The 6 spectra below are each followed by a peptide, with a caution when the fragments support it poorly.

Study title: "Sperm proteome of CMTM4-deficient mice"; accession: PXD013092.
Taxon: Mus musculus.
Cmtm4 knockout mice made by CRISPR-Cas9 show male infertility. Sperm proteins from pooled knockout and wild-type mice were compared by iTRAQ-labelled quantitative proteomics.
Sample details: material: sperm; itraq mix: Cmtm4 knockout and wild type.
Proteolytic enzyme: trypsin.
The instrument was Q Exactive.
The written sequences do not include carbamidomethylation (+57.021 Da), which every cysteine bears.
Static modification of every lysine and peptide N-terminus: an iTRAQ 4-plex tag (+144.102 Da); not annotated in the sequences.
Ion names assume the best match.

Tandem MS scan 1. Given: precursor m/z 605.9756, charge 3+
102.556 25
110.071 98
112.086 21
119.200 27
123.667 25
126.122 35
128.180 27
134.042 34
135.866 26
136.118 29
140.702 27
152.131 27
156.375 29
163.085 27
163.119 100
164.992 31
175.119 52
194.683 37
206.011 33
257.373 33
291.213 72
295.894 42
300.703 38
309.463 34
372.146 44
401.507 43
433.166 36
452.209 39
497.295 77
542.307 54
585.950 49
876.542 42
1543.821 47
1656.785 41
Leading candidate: none found
Neutral mass: 1814.905 Da

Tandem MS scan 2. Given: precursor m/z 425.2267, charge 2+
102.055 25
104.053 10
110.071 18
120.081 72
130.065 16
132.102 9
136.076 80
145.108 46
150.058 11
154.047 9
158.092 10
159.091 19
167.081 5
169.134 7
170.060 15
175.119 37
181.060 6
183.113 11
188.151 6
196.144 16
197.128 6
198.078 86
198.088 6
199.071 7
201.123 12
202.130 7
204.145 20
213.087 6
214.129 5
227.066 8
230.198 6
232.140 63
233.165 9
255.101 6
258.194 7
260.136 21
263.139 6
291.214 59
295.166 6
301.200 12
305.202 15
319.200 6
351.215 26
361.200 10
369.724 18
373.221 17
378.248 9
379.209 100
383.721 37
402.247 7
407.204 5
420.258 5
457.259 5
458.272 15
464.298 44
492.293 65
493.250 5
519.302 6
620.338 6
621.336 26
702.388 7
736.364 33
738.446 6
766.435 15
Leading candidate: none found
Neutral mass: 848.439 Da

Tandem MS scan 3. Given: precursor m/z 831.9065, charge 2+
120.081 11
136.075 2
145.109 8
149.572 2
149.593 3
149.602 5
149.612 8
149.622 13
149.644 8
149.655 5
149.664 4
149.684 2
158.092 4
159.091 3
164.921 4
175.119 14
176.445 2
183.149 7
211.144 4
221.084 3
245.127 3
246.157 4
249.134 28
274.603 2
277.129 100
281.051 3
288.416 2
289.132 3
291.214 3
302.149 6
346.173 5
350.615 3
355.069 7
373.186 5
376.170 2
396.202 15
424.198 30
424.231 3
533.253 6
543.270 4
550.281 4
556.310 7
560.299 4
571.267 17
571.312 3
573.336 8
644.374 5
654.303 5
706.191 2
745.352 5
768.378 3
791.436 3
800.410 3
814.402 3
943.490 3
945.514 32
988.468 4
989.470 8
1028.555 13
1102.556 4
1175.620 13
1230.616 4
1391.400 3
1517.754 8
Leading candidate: not identified
Neutral mass: 1661.798 Da

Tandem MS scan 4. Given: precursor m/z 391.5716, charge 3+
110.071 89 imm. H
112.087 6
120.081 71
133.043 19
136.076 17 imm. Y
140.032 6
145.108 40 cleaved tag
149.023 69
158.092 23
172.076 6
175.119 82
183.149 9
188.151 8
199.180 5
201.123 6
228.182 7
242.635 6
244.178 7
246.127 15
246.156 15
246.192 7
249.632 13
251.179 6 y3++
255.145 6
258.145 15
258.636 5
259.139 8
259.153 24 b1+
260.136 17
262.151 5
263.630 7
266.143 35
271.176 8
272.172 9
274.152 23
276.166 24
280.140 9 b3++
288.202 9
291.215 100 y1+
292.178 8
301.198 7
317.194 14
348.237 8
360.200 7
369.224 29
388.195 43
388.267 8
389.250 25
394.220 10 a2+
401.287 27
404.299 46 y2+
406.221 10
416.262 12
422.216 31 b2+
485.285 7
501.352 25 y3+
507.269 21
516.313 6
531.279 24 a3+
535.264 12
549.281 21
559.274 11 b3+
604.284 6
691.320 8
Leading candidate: NYHLPLK
Assignment confidence: tentative
Alternatives: n/a
Neutral mass: 1171.693 Da

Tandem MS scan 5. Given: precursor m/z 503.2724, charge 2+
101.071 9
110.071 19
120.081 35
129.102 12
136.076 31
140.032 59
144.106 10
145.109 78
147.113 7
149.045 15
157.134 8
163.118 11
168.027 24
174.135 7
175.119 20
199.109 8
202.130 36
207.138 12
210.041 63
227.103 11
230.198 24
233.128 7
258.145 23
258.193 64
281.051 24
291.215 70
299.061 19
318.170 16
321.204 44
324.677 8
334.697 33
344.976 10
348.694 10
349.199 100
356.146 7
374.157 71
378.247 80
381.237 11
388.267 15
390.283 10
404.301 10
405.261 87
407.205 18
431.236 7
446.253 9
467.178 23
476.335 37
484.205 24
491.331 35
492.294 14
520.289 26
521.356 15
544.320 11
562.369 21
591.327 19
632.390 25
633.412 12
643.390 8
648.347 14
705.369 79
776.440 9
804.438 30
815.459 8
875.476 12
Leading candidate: no reliable match
Neutral mass: 1004.530 Da

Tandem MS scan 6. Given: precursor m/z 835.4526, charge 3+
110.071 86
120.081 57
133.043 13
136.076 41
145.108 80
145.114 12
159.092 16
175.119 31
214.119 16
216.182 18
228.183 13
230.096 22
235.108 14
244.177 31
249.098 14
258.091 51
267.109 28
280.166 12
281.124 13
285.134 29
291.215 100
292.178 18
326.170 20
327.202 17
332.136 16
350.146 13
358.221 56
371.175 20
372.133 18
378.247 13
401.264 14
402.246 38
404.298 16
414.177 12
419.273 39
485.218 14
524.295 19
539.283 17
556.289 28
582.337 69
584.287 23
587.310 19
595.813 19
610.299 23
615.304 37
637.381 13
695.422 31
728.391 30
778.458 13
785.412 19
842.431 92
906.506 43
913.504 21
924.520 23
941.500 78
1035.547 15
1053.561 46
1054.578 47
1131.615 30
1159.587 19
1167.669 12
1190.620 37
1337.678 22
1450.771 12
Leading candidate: no reliable match
Neutral mass: 2503.336 Da